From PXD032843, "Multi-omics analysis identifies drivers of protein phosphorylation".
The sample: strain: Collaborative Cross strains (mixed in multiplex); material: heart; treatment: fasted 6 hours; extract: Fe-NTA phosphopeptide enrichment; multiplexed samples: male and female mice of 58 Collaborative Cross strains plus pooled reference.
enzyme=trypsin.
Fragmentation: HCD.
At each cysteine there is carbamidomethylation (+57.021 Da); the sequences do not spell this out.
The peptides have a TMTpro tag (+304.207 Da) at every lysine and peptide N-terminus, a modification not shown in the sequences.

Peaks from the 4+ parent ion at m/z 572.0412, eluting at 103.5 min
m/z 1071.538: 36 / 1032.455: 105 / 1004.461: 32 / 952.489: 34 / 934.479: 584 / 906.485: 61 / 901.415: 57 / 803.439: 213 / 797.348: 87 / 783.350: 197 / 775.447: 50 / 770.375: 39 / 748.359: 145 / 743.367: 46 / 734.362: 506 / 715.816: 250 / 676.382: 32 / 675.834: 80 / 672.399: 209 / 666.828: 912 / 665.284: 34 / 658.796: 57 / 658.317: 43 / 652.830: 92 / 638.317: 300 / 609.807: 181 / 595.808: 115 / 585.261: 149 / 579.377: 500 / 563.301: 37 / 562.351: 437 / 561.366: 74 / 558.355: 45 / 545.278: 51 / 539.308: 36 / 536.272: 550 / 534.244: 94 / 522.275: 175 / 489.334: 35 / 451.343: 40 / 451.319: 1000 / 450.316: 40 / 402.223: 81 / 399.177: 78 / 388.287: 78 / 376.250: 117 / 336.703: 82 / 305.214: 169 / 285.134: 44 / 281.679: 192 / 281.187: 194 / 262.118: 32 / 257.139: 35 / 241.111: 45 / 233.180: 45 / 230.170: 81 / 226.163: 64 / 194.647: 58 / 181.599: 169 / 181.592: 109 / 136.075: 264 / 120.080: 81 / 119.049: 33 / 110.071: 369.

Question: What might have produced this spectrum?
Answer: ALS[Phospho]NMMHFGGYIQK
Estimated probability: 0.99

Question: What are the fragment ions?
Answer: 451.319: y1 | 226.163: y1^2+ | 579.377: y2 | 376.250: b1 | 489.334: b2 | 770.375: b4 | 901.415: b5 | 1032.455: b6 | 585.261: b7^2+ | 658.796: b8^2+ | 715.816: b10^2+ | 797.348: b11^2+ | 561.366: y2-H2O | 562.351: y2-NH3 | 281.679: y2-NH3^2+ | 558.355: b3-H3PO4 | 638.317: b3-H2O | 672.399: b4-H3PO4 | 803.439: b5-H3PO4 | 934.479: b6-H3PO4 | 1071.538: b7-H3PO4 | 536.272: b7-H3PO4^2+ | 609.807: b8-H3PO4^2+ | 666.828: b10-H3PO4^2+ | 748.359: b11-H3PO4^2+ | 1004.461: a6 | 257.139: internal-HF-CO | 262.118: internal-FGG | 285.134: internal-HF | 399.177: internal-HFGG | 110.071: imm. H | 120.080: imm. F | 136.075: imm. Y | 305.214: intact tag

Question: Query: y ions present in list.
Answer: y1 and y2.